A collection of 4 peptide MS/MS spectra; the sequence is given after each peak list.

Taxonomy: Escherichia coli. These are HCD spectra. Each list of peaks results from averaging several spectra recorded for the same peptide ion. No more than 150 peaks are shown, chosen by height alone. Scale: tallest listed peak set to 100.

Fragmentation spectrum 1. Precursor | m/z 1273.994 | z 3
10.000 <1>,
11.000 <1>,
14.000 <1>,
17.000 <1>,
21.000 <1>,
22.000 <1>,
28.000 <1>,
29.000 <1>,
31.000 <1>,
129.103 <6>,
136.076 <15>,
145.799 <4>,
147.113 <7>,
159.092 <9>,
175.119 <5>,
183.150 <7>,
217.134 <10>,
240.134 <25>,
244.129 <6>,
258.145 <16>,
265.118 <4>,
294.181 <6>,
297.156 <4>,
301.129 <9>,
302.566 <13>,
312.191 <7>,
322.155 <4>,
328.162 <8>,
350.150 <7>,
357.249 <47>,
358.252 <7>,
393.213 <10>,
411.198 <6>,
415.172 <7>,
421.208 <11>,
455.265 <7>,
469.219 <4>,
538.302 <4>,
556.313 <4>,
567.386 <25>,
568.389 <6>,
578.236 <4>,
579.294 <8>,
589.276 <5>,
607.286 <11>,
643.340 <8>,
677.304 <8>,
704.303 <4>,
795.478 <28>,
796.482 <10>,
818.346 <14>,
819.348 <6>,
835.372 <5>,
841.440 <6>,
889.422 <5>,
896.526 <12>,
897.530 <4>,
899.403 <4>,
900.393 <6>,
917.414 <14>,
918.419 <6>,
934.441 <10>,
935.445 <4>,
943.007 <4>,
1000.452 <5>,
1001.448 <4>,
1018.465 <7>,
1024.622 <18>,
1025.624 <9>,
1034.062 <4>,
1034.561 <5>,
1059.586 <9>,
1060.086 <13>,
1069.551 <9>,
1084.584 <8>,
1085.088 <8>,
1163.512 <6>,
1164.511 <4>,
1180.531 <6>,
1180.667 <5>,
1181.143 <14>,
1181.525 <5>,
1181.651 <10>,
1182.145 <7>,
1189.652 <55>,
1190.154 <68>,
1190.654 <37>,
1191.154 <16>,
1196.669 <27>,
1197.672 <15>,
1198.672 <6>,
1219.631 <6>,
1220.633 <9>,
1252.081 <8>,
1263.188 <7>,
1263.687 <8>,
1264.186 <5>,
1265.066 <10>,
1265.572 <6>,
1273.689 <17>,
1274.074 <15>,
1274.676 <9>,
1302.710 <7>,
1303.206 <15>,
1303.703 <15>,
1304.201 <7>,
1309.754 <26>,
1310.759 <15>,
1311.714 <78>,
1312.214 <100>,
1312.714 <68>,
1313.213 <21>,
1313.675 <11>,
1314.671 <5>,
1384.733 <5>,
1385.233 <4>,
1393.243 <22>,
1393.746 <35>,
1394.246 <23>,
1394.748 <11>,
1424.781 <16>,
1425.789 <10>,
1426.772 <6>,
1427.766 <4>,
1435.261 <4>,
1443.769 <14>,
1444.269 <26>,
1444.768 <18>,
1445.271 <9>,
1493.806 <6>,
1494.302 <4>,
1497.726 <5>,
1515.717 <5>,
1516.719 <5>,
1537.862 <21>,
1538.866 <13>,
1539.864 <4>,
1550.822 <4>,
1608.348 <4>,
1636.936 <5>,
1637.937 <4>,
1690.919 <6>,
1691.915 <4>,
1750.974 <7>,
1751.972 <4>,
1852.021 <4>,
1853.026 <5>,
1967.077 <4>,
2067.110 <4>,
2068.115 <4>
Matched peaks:
- y1-H2O, 129.103
- Y immonium, 136.076
- y1, 147.113
- W immonium, 159.092
- b3-H2O, 240.134
- internal DK, 244.129
- b3, 258.145
- internal TY, 265.118
- internal PLT-H2O, 294.181
- internal WN, 301.129
- internal PLT, 312.191
- internal YW-CO, 322.155
- internal NNV, 328.162
- internal YW, 350.150
- y3, 357.249
- y3 13C, 358.252
- a4, 393.213
- internal WNN, 415.172
- b4, 421.208
- internal PFPL, 455.265
- internal PFPLT, 556.313
- y5, 567.386
- y5 13C, 568.389
- internal YWNN, 578.236
- a5, 579.294
- b5-H2O, 589.276
- b5, 607.286
- b6-NH3, 704.303
- y7, 795.478
- y7 13C, 796.482
- b7-NH3, 818.346
- b7-NH3 13C, 819.348
- b7, 835.372
- y8, 896.526
- y8 13C, 897.530
- b8-NH3, 917.414
- b8-NH3 13C, 918.419
- b8, 934.441
- b8 13C, 935.445
- b9-NH3, 1018.465
- y9, 1024.622
- y9 13C, 1025.624
- y19²⁺, 1034.062
- y19²⁺ 13C, 1034.561
- y20²⁺, 1084.584
- y20²⁺ 13C, 1085.088
- b10-H2O, 1180.531
- y22-NH3²⁺, 1181.143
- b10-H2O 13C, 1181.525
- y22-NH3²⁺ 13C, 1181.651
- y22-NH3²⁺ 13C2, 1182.145
- y22²⁺, 1189.652
- y22²⁺ 13C, 1190.154
- y22²⁺ 13C2, 1190.654
- y22²⁺ 13C3, 1191.154
- y11, 1196.669
- y11 13C, 1197.672
- y11 13C2, 1198.672
- y23²⁺, 1263.188
- y23²⁺ 13C, 1263.687
- y23²⁺ 13C2, 1264.186
- y24-H2O²⁺, 1302.710
- y24-NH3²⁺, 1303.206
- y24-NH3²⁺ 13C, 1303.703
- y24-NH3²⁺ 13C2, 1304.201
- y12, 1309.754
- y12 13C, 1310.759
- y24²⁺, 1311.714
- y24²⁺ 13C, 1312.214
- y24²⁺ 13C2, 1312.714
- y24²⁺ 13C3, 1313.213
- y25-NH3²⁺, 1384.733
- y25-NH3²⁺ 13C, 1385.233
- y25²⁺, 1393.243
- y25²⁺ 13C, 1393.746
- y25²⁺ 13C2, 1394.246
- y25²⁺ 13C3, 1394.748
- y13, 1424.781
- y13 13C, 1425.789
- y13 13C2, 1426.772
- y13 13C3, 1427.766
- y26-NH3²⁺, 1435.261
- y26²⁺, 1443.769
- y26²⁺ 13C, 1444.269
- y26²⁺ 13C2, 1444.768
- y26²⁺ 13C3, 1445.271
- y14, 1537.862
- y14 13C, 1538.866
- y14 13C2, 1539.864
- y15, 1636.936
- y15 13C, 1637.937
- y16, 1750.974
- y16 13C, 1751.972
- y17, 1852.021
- y17 13C, 1853.026
- y19, 2067.110
- y19 13C, 2068.115
Plausible peptides:
- GSLYWNNVTYPFPLTTNTNVLDIGDKTPMPLPLK (0.99)

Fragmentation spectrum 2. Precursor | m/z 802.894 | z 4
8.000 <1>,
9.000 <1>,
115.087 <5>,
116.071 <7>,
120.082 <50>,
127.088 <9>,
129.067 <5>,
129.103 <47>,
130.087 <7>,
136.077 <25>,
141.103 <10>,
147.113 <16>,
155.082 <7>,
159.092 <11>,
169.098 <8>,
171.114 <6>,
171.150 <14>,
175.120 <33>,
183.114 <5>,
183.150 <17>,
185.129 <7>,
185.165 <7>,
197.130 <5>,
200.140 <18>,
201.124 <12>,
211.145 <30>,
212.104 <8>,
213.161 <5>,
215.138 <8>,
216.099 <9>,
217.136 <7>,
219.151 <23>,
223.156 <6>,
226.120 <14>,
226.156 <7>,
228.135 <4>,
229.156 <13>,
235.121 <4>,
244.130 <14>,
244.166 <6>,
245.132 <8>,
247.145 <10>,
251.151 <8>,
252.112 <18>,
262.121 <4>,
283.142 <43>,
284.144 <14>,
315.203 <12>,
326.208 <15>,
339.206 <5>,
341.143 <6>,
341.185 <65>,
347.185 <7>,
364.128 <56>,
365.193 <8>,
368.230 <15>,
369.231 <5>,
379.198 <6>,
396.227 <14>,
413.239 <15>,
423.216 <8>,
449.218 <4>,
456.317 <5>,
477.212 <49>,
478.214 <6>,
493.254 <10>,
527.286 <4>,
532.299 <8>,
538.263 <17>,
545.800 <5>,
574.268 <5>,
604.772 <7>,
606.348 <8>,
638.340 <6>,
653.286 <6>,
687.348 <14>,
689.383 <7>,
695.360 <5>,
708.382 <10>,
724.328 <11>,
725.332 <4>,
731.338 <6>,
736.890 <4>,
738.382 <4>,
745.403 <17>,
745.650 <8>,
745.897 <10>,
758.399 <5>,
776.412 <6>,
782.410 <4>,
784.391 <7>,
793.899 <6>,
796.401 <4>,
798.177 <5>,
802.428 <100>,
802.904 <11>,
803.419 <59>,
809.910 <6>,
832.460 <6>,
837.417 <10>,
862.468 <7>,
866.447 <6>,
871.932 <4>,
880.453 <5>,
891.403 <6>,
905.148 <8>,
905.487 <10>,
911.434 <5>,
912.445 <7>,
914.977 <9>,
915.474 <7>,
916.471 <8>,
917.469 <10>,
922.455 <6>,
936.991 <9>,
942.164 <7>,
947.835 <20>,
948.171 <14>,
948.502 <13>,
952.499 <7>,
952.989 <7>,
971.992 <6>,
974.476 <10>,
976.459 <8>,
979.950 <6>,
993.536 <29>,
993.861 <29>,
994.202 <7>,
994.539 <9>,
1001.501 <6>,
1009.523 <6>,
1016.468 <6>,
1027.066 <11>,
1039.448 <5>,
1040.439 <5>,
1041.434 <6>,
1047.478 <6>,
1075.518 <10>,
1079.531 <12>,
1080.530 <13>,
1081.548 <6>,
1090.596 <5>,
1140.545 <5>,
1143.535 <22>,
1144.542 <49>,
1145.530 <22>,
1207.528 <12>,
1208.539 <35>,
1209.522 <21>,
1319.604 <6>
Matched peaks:
- F immonium, 120.082
- Y immonium, 136.077
- y1, 175.120
- b2, 252.112
- b3-H2O, 347.185
- b3, 365.193
- y3-H2O, 449.218
- b4, 493.254
- b9²⁺, 532.299
- y4, 538.263
- b5, 606.348
- y5, 653.286
- b6-H2O, 689.383
- y6, 724.328
- y6 13C, 725.332
- precursor⁴⁺, 802.904
- y7, 837.417
- b16-H2O²⁺, 936.991
- y8, 974.476
- y9, 1075.518
Plausible peptides:
- HNLQITKLDLSYSETFN(deam)QTHLADAYER (0.90)

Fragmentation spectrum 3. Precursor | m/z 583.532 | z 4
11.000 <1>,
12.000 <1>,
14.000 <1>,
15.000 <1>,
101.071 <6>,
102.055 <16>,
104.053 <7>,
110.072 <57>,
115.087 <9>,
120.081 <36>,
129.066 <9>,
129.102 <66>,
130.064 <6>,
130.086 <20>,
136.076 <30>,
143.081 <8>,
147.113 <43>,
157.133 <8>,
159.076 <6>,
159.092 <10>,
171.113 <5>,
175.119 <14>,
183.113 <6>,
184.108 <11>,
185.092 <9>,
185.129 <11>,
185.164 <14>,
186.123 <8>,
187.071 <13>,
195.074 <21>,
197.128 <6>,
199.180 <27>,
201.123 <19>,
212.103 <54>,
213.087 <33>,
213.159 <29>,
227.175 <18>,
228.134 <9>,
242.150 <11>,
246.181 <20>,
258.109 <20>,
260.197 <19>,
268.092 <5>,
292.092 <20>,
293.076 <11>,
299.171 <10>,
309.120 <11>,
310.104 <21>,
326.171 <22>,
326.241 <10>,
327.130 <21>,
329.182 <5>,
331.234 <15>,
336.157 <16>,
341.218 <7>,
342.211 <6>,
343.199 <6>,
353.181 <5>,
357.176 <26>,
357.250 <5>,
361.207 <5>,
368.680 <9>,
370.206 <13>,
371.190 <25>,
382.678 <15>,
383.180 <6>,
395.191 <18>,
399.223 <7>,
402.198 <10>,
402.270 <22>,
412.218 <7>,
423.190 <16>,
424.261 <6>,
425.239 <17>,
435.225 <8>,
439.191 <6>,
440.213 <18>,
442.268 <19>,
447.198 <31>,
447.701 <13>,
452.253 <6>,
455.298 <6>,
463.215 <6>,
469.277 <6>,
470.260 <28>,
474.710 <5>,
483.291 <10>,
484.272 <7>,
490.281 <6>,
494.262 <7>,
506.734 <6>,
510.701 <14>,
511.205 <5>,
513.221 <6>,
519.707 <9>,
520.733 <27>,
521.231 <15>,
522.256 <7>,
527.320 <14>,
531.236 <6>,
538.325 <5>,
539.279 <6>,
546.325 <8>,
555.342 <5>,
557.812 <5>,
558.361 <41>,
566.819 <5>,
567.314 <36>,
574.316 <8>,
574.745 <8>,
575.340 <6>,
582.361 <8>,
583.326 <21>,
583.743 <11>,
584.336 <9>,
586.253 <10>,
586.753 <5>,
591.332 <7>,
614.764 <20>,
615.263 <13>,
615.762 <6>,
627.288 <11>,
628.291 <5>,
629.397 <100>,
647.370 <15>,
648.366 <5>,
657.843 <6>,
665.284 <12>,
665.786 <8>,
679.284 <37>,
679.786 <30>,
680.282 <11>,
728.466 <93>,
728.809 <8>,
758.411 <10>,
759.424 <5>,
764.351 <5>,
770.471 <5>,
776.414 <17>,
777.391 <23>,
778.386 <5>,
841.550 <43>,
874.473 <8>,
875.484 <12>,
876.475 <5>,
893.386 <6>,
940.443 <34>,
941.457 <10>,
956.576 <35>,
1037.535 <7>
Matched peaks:
- E immonium, 102.055
- M immonium, 104.053
- H immonium, 110.072
- F immonium, 120.081
- y1-H2O, 129.102
- y1-NH3, 130.086
- y1, 147.113
- b4²⁺, 212.103
- y2, 246.181
- y3-H2O, 343.199
- y3, 361.207
- b7²⁺, 382.678
- b7²⁺ 13C, 383.180
- internal TGKD, 402.198
- b8²⁺, 447.198
- b8²⁺ 13C, 447.701
- b9²⁺, 520.733
- b9²⁺ 13C, 521.231
- y5, 546.325
- b10²⁺, 586.253
- b10²⁺ 13C, 586.753
- b11²⁺, 614.764
- b11²⁺ 13C, 615.263
- b11²⁺ 13C2, 615.762
- b6, 627.288
- b6 13C, 628.291
- y6, 647.370
- y6 13C, 648.366
- b12²⁺, 679.284
- b12²⁺ 13C, 679.786
- b12²⁺ 13C2, 680.282
- y7-H2O, 758.411
- y7-H2O 13C, 759.424
- b7, 764.351
- y7, 776.414
- y8, 875.484
- y8 13C, 876.475
- b8, 893.386
Plausible peptides:
- HGDIFGHEFMGEVVETGKDVK (0.99)

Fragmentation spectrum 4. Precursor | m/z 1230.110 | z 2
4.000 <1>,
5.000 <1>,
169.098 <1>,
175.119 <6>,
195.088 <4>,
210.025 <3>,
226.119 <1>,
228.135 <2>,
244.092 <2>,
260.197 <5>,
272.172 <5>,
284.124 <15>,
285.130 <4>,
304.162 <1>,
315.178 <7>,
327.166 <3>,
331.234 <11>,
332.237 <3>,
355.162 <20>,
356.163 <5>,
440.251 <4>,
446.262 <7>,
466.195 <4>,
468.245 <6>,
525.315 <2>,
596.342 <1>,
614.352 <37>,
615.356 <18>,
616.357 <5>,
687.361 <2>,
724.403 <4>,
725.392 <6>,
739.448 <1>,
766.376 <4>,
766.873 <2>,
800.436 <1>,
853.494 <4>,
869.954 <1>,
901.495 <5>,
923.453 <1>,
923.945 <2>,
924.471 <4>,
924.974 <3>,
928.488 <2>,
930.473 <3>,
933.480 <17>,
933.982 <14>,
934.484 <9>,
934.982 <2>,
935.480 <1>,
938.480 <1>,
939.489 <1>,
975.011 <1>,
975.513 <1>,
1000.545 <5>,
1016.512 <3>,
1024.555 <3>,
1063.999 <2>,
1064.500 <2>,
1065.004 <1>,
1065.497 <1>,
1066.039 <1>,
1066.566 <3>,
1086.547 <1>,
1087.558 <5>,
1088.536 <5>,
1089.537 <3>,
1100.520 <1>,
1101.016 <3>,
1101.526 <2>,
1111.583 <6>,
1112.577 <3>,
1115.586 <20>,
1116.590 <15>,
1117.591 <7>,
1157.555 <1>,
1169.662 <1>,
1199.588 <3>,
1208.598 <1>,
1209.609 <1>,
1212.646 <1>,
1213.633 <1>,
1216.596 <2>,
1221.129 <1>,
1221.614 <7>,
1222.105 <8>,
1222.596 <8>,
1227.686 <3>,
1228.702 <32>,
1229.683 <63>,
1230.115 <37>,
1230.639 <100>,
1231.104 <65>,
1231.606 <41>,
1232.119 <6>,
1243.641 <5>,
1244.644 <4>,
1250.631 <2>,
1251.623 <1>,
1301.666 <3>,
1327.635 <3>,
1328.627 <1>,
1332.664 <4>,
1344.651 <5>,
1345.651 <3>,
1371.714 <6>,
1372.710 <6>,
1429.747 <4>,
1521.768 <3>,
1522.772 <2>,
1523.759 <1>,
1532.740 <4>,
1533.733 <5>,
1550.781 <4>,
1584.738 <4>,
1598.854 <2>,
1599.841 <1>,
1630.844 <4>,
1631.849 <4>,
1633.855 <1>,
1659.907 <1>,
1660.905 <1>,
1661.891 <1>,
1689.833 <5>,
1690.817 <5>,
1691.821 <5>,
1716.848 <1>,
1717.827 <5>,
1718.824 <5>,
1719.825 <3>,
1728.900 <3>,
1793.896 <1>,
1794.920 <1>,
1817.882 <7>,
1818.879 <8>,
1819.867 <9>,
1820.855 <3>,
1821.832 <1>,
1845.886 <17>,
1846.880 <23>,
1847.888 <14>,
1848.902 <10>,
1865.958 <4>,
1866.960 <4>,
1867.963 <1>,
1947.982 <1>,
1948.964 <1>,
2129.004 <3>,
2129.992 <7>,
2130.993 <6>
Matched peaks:
- internal PA, 169.098
- internal QP, 226.119
- internal LN, 228.135
- internal DQ, 244.092
- y2, 260.197
- internal PAD, 284.124
- internal PAD 13C, 285.130
- b3, 315.178
- y3, 331.234
- y3 13C, 332.237
- internal PADA, 355.162
- internal PADA 13C, 356.163
- y4, 446.262
- internal PADAI, 468.245
- b5, 525.315
- y6-H2O, 596.342
- y6, 614.352
- y6 13C, 615.356
- y6 13C2, 616.357
- y7-H2O, 724.403
- y7-NH3, 725.392
- b7, 739.448
- b13²⁺, 766.376
- b13²⁺ 13C, 766.873
- b8, 853.494
- b15²⁺, 923.453
- b15²⁺ 13C, 923.945
- y8, 928.488
- b9, 1000.545
- y18-H2O²⁺, 1063.999
- y18-H2O²⁺ 13C, 1064.500
- y18-H2O²⁺ 13C2, 1065.004
- y18-H2O²⁺ 13C3, 1065.497
- y9, 1088.536
- y9 13C, 1089.537
- b19²⁺, 1100.520
- b10, 1115.586
- b10 13C, 1116.590
- b10 13C2, 1117.591
- y10-NH3, 1199.588
- y10, 1216.596
- precursor-H2O²⁺, 1221.129
- precursor-NH3²⁺, 1221.614
- precursor-NH3²⁺ 13C, 1222.105
- precursor-NH3²⁺ 13C2, 1222.596
- precursor²⁺, 1230.115
- b11, 1243.641
- b11 13C, 1244.644
- y11-NH3, 1327.635
- y11-NH3 13C, 1328.627
- y11, 1344.651
- y11 13C, 1345.651
- b12, 1371.714
- b12 13C, 1372.710
- a14, 1689.833
- a14 13C, 1690.817
- a14 13C2, 1691.821
- b14, 1717.827
- b14 13C, 1718.824
- b14 13C2, 1719.825
- a15, 1817.882
- a15 13C, 1818.879
- a15 13C2, 1819.867
- a15 13C3, 1820.855
- b15, 1845.886
- b15 13C, 1846.880
- b15 13C2, 1847.888
- b15 13C3, 1848.902
- b18, 2129.004
- b18 13C, 2129.992
- b18 13C2, 2130.993
Plausible peptides:
- GTRPLTLNFDQQC(cam)WQPADAIK (0.99)